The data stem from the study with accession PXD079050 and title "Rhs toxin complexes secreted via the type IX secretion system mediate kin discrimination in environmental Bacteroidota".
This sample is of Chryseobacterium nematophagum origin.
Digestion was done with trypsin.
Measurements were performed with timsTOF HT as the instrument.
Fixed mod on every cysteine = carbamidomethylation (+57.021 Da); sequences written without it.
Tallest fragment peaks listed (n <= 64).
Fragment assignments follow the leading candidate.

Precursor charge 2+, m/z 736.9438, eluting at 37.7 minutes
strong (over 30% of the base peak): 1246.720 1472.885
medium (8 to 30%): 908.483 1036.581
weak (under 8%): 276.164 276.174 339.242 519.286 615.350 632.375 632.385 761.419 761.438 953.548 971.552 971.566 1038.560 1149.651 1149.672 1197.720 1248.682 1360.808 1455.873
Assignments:
| m/z | ion |
|---|---|
| 276.164 | y2 |
| 519.286 | y4 |
| 632.375 | y5 |
| 761.419 | y6 |
| 908.483 | y7 |
| 1036.581 | y8 |
| 1149.672 | y9 |
| 1246.720 | y10 |
| 1197.720 | b10 |
| 615.350 | y5-NH3 |
| 1472.885 | precursor |
| 339.242 | internal PIK |
Suggested sequence: LIPIKFELKDTR (near certain)
Formula: C69H117N17O18
Monoisotopic mass: 1471.8762 Da
Matched intensity: 90%
Backbone bonds with an ion: 8 of 11
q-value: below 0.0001
Precursor neutral mass: 1471.873 Da
Residues whose order the peaks leave open: K9-D10, T11-R12